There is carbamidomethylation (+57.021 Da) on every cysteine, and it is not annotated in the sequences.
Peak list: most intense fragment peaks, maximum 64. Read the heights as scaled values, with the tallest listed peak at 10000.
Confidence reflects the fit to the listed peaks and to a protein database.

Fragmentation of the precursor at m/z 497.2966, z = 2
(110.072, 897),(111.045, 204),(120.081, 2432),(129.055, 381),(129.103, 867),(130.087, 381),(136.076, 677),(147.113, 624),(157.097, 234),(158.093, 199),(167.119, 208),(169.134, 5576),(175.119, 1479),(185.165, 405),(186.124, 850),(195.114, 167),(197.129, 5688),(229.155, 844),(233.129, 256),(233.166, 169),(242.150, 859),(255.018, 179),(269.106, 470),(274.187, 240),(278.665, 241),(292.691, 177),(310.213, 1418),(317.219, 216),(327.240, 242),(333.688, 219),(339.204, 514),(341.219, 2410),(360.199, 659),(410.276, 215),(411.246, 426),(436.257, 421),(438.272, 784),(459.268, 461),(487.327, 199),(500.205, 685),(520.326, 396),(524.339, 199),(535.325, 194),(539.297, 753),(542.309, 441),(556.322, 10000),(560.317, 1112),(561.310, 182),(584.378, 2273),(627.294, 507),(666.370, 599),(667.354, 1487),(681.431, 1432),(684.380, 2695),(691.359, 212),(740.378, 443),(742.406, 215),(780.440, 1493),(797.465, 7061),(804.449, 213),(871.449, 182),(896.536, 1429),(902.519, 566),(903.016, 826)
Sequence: PVIQPVGQR
Estimated confidence: confident
Other candidates: -
Chemical formula: C44H76N14O12; Bonds covered: 7 of 8; From protein: Raftlin-2 (RFTN2, Q52LD8); Taxon: Homo sapiens; Residues the ladder does not order: G7-Q8
Matched peaks:
| m/z | ion |
|---|---|
| 129.103 | int(VG-CO) |
| 157.097 | int(VG) |
| 158.093 | y1-NH3 |
| 169.134 | a2 |
| 175.119 | y1 |
| 197.129 | b2 |
| 242.150 | int(IQ) |
| 278.665 | y5²⁺ |
| 310.213 | b3 |
| 339.204 | int(IQP) |
| 341.219 | int(VIQ) |
| 360.199 | y3 |
| 410.276 | a4 |
| 438.272 | b4 |
| 459.268 | y4 |
| 535.325 | b5 |
| 539.297 | y5-NH3 |
| 556.322 | y5 |
| 667.354 | y6-NH3 |
| 684.380 | y6 |
| 780.440 | y7-NH3 |
| 797.465 | y7 |
| 896.536 | y8 |

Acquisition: Sample organism: Homo sapiens. The experiment used HCD for fragmentation.